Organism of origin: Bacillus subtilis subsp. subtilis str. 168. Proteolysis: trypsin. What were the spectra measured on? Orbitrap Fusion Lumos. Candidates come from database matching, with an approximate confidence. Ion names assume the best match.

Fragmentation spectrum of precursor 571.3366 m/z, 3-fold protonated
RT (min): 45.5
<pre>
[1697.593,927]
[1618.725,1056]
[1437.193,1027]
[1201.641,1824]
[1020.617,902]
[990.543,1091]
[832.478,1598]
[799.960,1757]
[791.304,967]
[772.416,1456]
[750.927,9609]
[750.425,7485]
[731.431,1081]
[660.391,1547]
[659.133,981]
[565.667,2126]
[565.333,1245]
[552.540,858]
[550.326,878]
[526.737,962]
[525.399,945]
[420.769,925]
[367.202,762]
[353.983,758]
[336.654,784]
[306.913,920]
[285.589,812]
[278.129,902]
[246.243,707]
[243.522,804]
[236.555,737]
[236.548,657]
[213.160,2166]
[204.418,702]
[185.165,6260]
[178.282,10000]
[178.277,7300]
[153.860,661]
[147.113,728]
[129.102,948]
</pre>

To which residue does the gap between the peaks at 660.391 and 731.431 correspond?
The peaks are 71.040 apart, matching alanine (A) with residue mass 71.037.

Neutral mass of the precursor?
The m/z less the proton mass (1.00728), all multiplied by 3, is 1710.988 Da.

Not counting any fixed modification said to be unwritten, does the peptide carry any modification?
No, there is none to report.

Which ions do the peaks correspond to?
147.113 y1; 660.391 y6; 731.431 y7; 832.478 y8; 990.543 y10; 1201.641 y12; 750.425 y15++; 799.960 y16++; 213.160 b2; 129.102 y1-H2O; 185.165 a2; 565.333 precursor-H2O+++; 565.667 precursor-NH3+++; 750.927 y15++ isotope

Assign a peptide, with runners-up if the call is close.
LVGKLPNGTTATDLALK
Confidence: almost certain, 99%
Close rivals: -

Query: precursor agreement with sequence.
Calc. m/z 571.3366, error 0.0 ppm.

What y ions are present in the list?
y1, y6, y7, y8, y10, y12, y15 and y16.